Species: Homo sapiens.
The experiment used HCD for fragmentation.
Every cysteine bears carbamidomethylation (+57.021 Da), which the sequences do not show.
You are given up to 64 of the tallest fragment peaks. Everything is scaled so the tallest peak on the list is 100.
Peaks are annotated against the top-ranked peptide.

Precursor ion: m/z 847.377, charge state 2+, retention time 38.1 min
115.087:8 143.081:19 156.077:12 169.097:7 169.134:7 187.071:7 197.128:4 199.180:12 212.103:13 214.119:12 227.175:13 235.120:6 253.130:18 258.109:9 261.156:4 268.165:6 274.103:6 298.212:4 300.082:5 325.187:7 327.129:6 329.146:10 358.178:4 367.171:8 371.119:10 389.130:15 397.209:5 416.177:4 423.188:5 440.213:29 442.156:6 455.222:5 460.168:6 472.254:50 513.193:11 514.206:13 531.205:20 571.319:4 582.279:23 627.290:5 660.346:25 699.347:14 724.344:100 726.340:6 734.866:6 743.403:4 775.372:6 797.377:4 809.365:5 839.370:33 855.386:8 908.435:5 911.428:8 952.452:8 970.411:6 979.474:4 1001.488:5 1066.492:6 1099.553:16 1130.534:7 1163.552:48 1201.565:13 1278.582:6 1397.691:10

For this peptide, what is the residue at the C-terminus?
H = histidine.

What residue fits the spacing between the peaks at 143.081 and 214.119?
They sit 71.038 apart, and that matches alanine (A) (residue mass 71.037).

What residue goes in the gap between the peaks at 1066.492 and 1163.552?
Observed 97.060, residue mass 97.053, matched to proline (P).

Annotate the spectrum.
y1 +H 156.077; y2 +P 253.130; y3 +N 367.171; y4 +M(ox) 514.206; y5 +L 627.290; y6 +P 724.344; y7 +D 839.370; y8 +L 952.452; y9 +N 1066.492; y10 +P 1163.552; y10^2+ 582.279; y11 +D 1278.582; b2 +AA 143.081; b3 +A 214.119; b4 +D 329.146; b5 +S 416.177; b6 +D 531.205; b9 +PNL 855.386; b10 +D 970.411; y2-H2O 235.120; y6-CH4SO 660.346; y7-CH4SO 775.372; y10-CH4SO 1099.553; b6-H2O 513.193; a2 115.087; internal AD 187.071; internal PN 212.103; internal AAD 258.109; internal ADS 274.103; internal PNL 325.187; internal DPN 327.129; internal PLM(ox) 358.178; internal ADSD 389.130; internal DPNL 440.213

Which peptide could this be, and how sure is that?
AAADSDPNLDPLM(ox)NPH
Estimated confidence: 99%
Other possibilities: -

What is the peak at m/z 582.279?
For m/z 582.279, the assignment is y10^2+: the last 10 residues (PNLDPLMNPH), charge 2+.